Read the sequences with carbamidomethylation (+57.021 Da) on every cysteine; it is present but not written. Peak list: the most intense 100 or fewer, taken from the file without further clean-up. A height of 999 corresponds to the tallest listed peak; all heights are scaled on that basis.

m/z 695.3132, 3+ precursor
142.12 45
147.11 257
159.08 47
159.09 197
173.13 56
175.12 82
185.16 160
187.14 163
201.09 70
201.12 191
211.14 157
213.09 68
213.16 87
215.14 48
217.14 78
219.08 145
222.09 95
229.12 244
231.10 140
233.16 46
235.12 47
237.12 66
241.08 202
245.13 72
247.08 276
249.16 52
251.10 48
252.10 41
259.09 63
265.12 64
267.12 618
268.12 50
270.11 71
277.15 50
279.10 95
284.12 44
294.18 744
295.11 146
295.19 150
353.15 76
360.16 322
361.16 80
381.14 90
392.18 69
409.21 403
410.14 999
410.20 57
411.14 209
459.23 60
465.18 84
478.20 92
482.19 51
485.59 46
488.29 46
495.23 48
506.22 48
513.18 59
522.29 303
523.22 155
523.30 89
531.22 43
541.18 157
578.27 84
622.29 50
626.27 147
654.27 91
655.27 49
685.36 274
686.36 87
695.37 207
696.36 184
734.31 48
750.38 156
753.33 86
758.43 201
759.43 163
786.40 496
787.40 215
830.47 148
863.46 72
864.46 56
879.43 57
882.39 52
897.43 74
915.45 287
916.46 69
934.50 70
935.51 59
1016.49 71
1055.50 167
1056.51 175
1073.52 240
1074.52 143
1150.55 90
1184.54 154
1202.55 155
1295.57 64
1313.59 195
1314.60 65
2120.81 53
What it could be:
* MYDMIVEEGTETYLDFK (prob. 50%)
* MYDMIVEEGTETYIDFK (prob. 50%)
Mass alone cannot separate the I and L versions.
Measured neutral mass: 2082.918 Da
Marked peaks (first sequence): [(147.11, "y1"), (159.08, "GT internal"), (185.16, "IV-CO internal"), (201.12, "VE-CO internal"), (213.09, "TE-H2O internal"), (213.16, "IV internal"), (217.14, "MI-CO internal"), (219.08, "DM-CO internal"), (229.12, "VE internal"), (231.10, "TE internal"), (237.12, "TY-CO internal"), (241.08, "EE-H2O internal"), (245.13, "MI internal"), (247.08, "DM internal"), (251.10, "YD-CO internal"), (259.09, "EE internal"), (265.12, "TY internal"), (267.12, "a2"), (268.12, "a2 isotope"), (277.15, "y2-NH3"), (279.10, "YD internal"), (294.18, "y2"), (295.11, "b2"), (295.19, "y2 isotope"), (360.16, "DMI internal"), (361.16, "DMI internal isotope"), (392.18, "y3-NH3"), (409.21, "y3"), (410.14, "b3"), (411.14, "b3 isotope"), (459.23, "DMIV internal"), (513.18, "a4"), (522.29, "y4"), (523.22, "YDMI internal"), (523.30, "y4 isotope"), (541.18, "b4"), (626.27, "a5"), (654.27, "b5"), (655.27, "b5 isotope"), (685.36, "y5"), (686.36, "y5 isotope"), (753.33, "b6"), (786.40, "y6"), (787.40, "y6 isotope"), (897.43, "y7-H2O"), (915.45, "y7"), (916.46, "y7 isotope"), (1016.49, "y8"), (1055.50, "y9-H2O"), (1056.51, "y9-H2O isotope"), (1073.52, "y9"), (1074.52, "y9 isotope"), (1184.54, "y10-H2O"), (1202.55, "y10"), (1313.59, "y11-H2O"), (1314.60, "y11-H2O isotope")]

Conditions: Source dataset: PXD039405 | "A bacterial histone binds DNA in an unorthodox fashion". Conditions of this sample: organism: Bdellovibrio bacteriovorus; material: cells; extract: whole cell extract; method: Q Exactive, HCD, 120 min gradient. Cleaved with trypsin. Fragmentation | HCD.